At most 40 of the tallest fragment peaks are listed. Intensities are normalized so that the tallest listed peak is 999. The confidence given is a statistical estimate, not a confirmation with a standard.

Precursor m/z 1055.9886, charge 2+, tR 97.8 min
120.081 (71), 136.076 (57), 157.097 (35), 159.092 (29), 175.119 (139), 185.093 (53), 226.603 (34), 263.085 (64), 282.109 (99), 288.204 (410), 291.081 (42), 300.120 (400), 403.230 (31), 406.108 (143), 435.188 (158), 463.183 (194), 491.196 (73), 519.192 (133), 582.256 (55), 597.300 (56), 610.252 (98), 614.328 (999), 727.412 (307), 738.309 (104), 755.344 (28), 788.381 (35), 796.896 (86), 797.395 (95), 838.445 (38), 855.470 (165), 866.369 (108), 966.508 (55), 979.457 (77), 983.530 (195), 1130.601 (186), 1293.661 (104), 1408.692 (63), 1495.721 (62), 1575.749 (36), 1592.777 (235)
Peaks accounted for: {"175.119": "y1 +R", "288.204": "y2 +L", "403.230": "y3 +D", "614.328": "y5 +PN", "727.412": "y6 +L", "855.470": "y7 +Q", "983.530": "y8 +Q", "1130.601": "y9 +F", "1293.661": "y10 +Y", "1408.692": "y11 +D", "1495.721": "y12 +S", "1592.777": "y13 +P", "796.896": "y13 2+", "291.081": "b2 +C[Pyro-carbamidomethyl]F", "406.108": "b3 +D", "519.192": "b4 +L", "597.300": "y5-NH3", "838.445": "y7-NH3", "966.508": "y8-NH3", "1575.749": "y13-NH3", "788.381": "y13-NH3 2+", "263.085": "a2", "491.196": "a4", "157.097": "int(PS-CO)", "185.093": "int(PS)", "282.109": "int(PSD-H2O)", "300.120": "int(PSD)", "463.183": "int(PSDY)", "610.252": "int(PSDYF)", "738.309": "int(PSDYFQ)", "120.081": "imm(F)", "136.076": "imm(Y)", "797.395": "y13 2+ isotope"}
Top candidate: C[Pyro-carbamidomethyl]FDLPSDYFQQLPNDLR
Confidence: moderate
Neutral mass: 2109.963 Da

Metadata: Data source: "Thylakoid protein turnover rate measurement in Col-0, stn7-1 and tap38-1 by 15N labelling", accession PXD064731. Taxonomy: Arabidopsis thaliana. The sample: strain: Col-0; genotype: wild type; treatment: 15N metabolic labelling. Digestion of the proteins employed trypsin. MS instrument: Orbitrap Exploris 240 | fragmentation: HCD.